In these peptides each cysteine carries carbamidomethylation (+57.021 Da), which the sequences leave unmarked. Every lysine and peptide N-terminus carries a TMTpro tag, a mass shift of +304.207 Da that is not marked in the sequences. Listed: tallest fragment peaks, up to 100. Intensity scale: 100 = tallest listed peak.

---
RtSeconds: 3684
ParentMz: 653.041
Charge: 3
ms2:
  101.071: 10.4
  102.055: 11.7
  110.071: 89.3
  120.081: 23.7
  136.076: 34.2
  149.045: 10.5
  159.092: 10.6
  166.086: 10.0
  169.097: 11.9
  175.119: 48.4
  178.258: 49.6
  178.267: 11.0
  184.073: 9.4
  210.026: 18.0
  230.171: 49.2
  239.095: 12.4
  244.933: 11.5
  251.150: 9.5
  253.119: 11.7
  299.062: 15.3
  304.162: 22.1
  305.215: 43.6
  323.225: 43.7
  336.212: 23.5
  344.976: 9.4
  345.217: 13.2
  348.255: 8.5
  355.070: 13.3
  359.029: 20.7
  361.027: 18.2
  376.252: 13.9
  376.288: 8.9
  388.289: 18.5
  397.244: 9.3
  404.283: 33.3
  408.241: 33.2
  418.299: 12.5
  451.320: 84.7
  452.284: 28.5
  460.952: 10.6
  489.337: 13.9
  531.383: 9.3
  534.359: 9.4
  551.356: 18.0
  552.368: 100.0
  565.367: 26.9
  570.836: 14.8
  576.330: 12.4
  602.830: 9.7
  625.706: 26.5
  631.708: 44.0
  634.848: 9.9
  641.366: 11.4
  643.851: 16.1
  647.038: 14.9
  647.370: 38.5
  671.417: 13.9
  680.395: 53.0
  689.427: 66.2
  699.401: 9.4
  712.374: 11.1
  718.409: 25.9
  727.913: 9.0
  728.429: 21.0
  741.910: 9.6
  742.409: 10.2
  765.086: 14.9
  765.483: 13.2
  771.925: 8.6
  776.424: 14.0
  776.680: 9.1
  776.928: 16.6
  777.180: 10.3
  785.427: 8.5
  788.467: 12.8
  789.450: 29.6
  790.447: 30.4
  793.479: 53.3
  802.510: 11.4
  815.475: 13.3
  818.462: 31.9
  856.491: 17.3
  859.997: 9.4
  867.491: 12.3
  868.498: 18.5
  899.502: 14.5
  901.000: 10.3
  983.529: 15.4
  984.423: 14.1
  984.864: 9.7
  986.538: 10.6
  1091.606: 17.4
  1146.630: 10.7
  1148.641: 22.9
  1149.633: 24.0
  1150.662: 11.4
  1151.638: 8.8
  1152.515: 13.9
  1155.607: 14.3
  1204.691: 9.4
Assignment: VFELM[+15.9949]TNLHTK, probability 99%
Modified residues: oxidation on M5; Elemental formula: C76[13C]14H147N17[15N]4O24S; Matched intensity: 39%; Cleavages seen: 8 of 10; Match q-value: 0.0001; Species: Mus musculus; Measured neutral mass: 1956.101 Da
Peak assignments:
552.368: y2
110.071: H immonium
451.320: y1
689.427: y3
793.479: b4
680.395: b3
631.708: p-CH4SO^3+
305.215: tag ion
647.370: p-NH3^3+
404.283: b1
120.081: F immonium
336.212: y3-H2O^2+
551.356: b2
1091.606: b7-CH4SO
647.038: p-H2O^3+
1155.607: b7
671.417: y3-H2O
345.217: y3^2+
765.483: a4
102.055: E immonium
802.510: y4
1146.630: y7-H2O
1204.691: b8-CH4SO
534.359: y2-H2O
376.288: a1

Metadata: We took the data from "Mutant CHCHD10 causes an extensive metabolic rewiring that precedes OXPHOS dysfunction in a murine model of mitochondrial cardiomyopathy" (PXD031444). Sample species: Mus musculus. The sample: material: heart. Digested with trypsin. Setup: Orbitrap Fusion Lumos, HCD.